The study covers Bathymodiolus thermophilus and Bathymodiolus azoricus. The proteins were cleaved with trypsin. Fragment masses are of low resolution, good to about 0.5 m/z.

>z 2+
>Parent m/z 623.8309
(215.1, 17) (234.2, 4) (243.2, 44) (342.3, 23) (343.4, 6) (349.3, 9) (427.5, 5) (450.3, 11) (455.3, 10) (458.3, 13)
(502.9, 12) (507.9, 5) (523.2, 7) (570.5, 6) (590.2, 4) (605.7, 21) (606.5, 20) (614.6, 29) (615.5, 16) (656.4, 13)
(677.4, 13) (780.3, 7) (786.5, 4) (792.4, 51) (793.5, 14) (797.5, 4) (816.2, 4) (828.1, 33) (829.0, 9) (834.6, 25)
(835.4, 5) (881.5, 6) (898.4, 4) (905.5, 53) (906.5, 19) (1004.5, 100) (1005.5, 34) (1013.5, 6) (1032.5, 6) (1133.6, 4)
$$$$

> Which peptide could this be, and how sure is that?
IEVIDNLTDSK
Reliability: 99%

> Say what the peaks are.
234.2 y2
349.3 y3
450.3 y4
677.4 y6
792.4 y7
905.5 y8
1004.5 y9
502.9 y9 2+
1133.6 y10
243.2 b2
342.3 b3
455.3 b4
570.5 b5
797.5 b7
898.4 b8
1013.5 b9
780.3 b7-NH3
881.5 b8-NH3
215.1 a2
656.4 a6
793.5 y7 isotope
906.5 y8 isotope
1005.5 y9 isotope

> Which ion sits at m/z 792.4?
The ion at m/z 792.4 is y7, corresponding to the last 7 residues (DNLTDSK), charge 1+.

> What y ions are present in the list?
y2, y3, y4, y6, y7, y8, y9 and y10.

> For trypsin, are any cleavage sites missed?
None were missed.